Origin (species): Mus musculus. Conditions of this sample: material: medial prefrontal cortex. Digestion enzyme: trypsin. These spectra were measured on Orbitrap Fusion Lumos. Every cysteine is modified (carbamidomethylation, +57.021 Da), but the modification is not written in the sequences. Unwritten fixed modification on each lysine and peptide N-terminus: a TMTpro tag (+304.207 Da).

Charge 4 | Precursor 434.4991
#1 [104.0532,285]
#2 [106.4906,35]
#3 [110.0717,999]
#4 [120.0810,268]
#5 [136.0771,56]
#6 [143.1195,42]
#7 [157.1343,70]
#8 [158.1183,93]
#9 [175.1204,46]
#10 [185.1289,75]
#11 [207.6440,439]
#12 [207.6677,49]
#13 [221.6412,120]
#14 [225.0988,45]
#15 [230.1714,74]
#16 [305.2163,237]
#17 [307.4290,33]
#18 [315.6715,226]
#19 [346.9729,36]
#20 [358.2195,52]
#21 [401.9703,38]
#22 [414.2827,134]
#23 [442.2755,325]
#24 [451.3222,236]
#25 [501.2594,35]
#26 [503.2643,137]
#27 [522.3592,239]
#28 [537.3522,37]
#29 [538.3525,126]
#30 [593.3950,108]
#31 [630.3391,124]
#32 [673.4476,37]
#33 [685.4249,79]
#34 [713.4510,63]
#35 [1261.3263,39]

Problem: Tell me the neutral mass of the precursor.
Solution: Evaluating 4 × (m/z − 1.00728) gives 1733.967 Da.

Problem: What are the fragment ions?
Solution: [(110.0717, "Imm-H"), (442.2755, "b1"), (104.0532, "Imm-M"), (120.0810, "Imm-F"), (522.3592, "y2"), (305.2163, "cleaved tag"), (451.3222, "y1"), (315.6715, "b3++"), (503.2643, "b6++"), (414.2827, "a1"), (630.3391, "b3"), (221.6412, "b1++"), (593.3950, "y3")]

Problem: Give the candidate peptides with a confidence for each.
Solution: HMGLFDHAAK
Est. probability: 99%

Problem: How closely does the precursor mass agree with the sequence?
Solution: The m/z calculates to 434.4956, so the error is +8.1 ppm.

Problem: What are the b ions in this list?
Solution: b1, b3 and b6.